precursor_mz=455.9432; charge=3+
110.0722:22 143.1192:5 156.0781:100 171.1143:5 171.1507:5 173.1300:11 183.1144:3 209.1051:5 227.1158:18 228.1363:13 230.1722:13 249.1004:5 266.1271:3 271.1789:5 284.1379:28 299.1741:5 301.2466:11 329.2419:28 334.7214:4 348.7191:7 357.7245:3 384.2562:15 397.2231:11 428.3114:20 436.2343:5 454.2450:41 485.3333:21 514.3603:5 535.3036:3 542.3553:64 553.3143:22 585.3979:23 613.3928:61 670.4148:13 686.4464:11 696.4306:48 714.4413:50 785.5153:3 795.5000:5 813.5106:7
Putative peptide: (tmt)-VVGGATVVGLGAH
Probability correct: 99%
Other possibilities: n/a
Precursor mass error: +7.2 ppm; Explained intensity: 89%; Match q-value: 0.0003; Species: Desulfitobacterium hafniense; Observed mass: 1364.808 Da; Order taken from the database: none
Peaks accounted for: 110.0722 = Imm-H | 143.1192 = int. GL-CO | 156.0781 = y1 | 171.1143 = int. GL | 209.1051 = y2-H2O | 227.1158 = y2 | 228.1363 = int. GLG | 230.1722 = tag ion | 266.1271 = y3-H2O | 284.1379 = y3 | 299.1741 = int. GLGA | 301.2466 = a1 | 329.2419 = b1 | 397.2231 = y4 | 428.3114 = b2 | 454.2450 = y5 | 485.3333 = b3 | 514.3603 = a4 | 542.3553 = b4 | 553.3143 = y6 | 585.3979 = a5 | 613.3928 = b5 | 686.4464 = a6 | 696.4306 = b6-H2O | 714.4413 = b6 | 785.5153 = a7 | 795.5000 = b7-H2O | 813.5106 = b7

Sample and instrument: The origin of the sample is Desulfitobacterium hafniense DCB-2. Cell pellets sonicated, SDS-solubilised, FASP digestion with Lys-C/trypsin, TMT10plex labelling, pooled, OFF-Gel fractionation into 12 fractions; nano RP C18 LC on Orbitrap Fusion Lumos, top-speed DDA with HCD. Sample details: strain: DCB-2; material: cells; extract: OFF-Gel peptide fraction; fraction: 10. Protein digestion was performed with trypsin. Note that the data were acquired on Orbitrap Fusion Lumos with HCD fragmentation.